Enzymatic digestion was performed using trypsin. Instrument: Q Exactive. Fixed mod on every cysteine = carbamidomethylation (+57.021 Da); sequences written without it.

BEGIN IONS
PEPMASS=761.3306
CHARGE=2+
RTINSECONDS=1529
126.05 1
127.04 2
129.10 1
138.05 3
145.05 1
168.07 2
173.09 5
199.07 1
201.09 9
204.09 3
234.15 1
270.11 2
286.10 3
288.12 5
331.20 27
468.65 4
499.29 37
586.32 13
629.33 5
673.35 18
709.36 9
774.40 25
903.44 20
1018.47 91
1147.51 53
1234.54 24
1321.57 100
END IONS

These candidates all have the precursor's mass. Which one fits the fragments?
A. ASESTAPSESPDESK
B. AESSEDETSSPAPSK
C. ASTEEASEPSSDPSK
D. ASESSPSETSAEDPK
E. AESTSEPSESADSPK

B
b and y ions matched to peaks: 4 for A, 13 for B, 2 for C, 3 for D and 5 for E.

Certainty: 0.99
Fragment ions: y13 at 1321.57 | y10 at 1018.47 | y11 at 1147.51 | y5 at 499.29 | y3 at 331.20 | y8 at 774.40 | y12 at 1234.54 | y9 at 903.44 | y7 at 673.35 | y6 at 586.32 | b2 at 201.09 | a2 at 173.09 | b3 at 288.12 | b3-H2O at 270.11 | y2 at 234.15 | y1-H2O at 129.10